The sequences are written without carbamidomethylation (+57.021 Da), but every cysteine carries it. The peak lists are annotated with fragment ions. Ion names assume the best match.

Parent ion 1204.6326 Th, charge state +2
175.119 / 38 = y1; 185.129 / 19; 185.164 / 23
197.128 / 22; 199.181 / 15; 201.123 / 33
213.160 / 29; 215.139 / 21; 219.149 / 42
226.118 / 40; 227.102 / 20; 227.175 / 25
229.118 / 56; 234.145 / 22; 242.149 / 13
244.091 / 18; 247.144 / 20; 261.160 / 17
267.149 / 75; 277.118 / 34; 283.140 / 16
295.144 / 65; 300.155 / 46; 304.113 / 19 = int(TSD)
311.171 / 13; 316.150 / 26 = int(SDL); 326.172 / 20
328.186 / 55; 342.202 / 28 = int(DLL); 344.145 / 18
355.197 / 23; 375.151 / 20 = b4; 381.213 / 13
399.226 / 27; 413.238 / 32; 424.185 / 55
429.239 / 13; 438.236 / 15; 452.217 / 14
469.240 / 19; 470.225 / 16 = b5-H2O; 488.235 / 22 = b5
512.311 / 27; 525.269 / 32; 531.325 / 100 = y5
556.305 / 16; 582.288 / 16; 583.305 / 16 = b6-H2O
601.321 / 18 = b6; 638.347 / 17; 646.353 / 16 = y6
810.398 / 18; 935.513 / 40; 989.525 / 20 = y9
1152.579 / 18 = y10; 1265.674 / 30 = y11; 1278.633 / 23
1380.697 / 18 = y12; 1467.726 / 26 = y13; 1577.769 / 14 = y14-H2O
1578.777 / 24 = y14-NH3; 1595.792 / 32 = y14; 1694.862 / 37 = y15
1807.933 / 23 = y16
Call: ATSDLLLVQSDLYTLEDGSVIR - firm
Formula: C105H174N26O38 | Calculated monoisotopic mass: 2407.2482 Da | Error: +1.0 ppm | Matched intensity: 32% | Backbone bonds with an ion: 13 of 21 | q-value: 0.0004 | Observed mass: 2407.251 Da

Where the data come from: enzyme=trypsin. Fragmentation: HCD.